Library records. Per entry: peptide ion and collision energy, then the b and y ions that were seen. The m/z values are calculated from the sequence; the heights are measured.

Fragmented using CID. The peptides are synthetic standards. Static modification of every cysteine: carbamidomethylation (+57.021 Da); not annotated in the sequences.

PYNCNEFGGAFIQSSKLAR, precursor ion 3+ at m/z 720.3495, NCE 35
246.156 1 y2
261.123 5 b2
331.203 2 y6^2
359.240 3 y3
375.166 4 b3
395.233 1 y7^2
451.775 12 y8^2
487.335 3 y4
525.309 3 y9^2
535.197 2 b4
560.827 3 y10^2
574.367 6 y5
589.338 6 y11^2
617.849 16 y12^2
649.240 3 b5
661.399 15 y6
691.383 28 y13^2
755.904 8 y14^2
778.282 5 b6
789.458 19 y7
812.926 17 y15^2
892.941 25 y16^2
902.542 9 y8
925.351 2 b7
949.963 100 y17^2
992.965 1 b18^2
1031.494 21 y18^2
1039.394 3 b9
1049.610 5 y9
1110.431 9 b10
1234.690 2 y12
1257.499 5 b11
1370.583 1 b12

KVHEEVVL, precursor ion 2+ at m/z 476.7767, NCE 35
231.170 6 y2
361.695 7 b6^2
365.230 3 b3
411.229 100 b7^2
459.281 2 y4
494.272 1 b4
588.324 2 y5
623.315 2 b5
722.383 17 b6
725.383 2 y6
821.452 15 b7

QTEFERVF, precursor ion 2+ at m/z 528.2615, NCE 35
166.086 47 y1
230.114 9 b2
265.155 14 y2
275.653 6 y4^2
349.187 5 y5^2
359.156 6 b3
396.188 8 b6^2
413.708 15 y6^2
421.256 75 y3
445.722 100 b7^2
464.232 5 y7^2
506.225 40 b4
550.298 64 y4
635.267 5 b5
697.367 47 y5
791.368 10 b6
826.409 20 y6
890.437 29 b7
927.457 2 y7

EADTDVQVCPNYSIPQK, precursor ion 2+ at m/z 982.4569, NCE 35
372.224 42 y3
485.308 3 y4
532.189 2 b5
572.340 7 y5
631.257 10 b6
716.866 3 y12^2
735.404 5 y6
759.316 10 b7
824.904 2 y14^2
849.446 2 y7
858.384 40 b8
882.417 1 y15^2
946.499 55 y8
1018.415 18 b9
1106.530 100 y9
1205.598 30 y10
1229.510 1 b11
1333.657 39 y11
1392.574 8 b12
1432.725 7 y12
1479.606 3 b13
1547.752 3 y13
1592.690 45 b14
1817.801 1 b16

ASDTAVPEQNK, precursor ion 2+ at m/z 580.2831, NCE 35
274.103 1 b3
375.151 7 b4
393.211 3 y7^2
446.188 14 b5
501.249 3 y9^2
518.257 3 y4
544.765 3 y10^2
545.257 65 b6
615.310 100 y5
714.378 24 y6
785.415 7 y7
886.463 3 y8
899.411 1 b9
1001.490 1 y9
1013.453 2 b10

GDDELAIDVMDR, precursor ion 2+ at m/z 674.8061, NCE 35
288.083 3 b3
290.146 9 y2
417.125 6 b4
421.186 21 y3
466.747 3 y8^2
520.255 14 y4
530.209 25 b5
531.268 5 y9^2
588.782 4 y10^2
601.246 44 b6
635.282 100 y5
646.295 17 y11^2
714.330 53 b7
748.366 66 y6
819.403 71 y7
829.357 13 b8
928.426 22 b9
932.487 18 y8
1059.466 13 b10
1061.530 3 y9
1174.493 4 b11

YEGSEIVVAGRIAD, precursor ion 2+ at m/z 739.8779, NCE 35
293.113 10 b2
318.166 7 y3
350.135 6 b3
351.201 1 y7^2
437.167 2 b4
457.277 2 y9^2
474.267 15 y4
521.798 1 y10^2
531.289 89 y5
565.314 3 y11^2
566.209 9 b5
581.299 68 b11^2
593.825 11 y12^2
602.326 96 y6
637.841 39 b12^2
658.346 8 y13^2
673.359 100 b13^2
679.293 24 b6
701.394 74 y7
778.362 30 b7
800.462 58 y8
877.430 31 b8
913.547 25 y9
948.467 46 b9
1005.489 9 b10
1042.589 11 y10
1129.621 4 y11
1161.590 37 b11
1186.643 20 y12
1274.674 15 b12
1315.685 1 y13

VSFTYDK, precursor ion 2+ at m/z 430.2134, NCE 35
147.113 3 y1
187.108 25 b2
262.140 3 y2
337.163 8 y5^2
425.203 2 y3
526.251 31 y4
598.287 5 b5
673.319 100 y5
713.314 4 b6
760.351 43 y6